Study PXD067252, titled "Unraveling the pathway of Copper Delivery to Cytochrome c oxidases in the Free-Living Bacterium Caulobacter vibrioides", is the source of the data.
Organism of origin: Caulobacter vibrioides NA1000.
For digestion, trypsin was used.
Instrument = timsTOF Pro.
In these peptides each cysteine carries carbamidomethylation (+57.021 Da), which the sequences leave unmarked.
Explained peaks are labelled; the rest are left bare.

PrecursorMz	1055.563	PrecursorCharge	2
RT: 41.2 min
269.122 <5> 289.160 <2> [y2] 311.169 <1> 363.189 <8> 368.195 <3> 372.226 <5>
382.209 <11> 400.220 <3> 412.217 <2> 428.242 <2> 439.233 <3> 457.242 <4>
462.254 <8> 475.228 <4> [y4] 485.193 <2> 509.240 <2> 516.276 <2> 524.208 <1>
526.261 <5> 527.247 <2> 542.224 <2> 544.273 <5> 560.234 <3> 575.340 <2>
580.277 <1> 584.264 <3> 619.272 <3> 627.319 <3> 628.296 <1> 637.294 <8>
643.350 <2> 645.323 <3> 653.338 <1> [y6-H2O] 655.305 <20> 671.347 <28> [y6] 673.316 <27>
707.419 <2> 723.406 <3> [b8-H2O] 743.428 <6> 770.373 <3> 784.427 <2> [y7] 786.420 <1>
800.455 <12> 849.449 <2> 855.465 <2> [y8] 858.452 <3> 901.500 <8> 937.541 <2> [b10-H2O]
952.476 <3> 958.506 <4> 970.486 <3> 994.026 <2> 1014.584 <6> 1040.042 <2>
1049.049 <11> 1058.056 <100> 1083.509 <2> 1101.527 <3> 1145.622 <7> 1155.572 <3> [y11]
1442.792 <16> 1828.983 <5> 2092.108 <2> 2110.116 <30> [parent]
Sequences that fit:
1. LSLGGAELTIDGQAIPVGENR - strong
Mods: none; Chemical formula: C90H152N26O32; Calculated monoisotopic mass: 2109.1066 Da; Backbone bonds with an ion: 6 of 20; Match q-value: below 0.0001; Protein's organism: Caulobacter vibrioides; Measured neutral mass: 2109.111 Da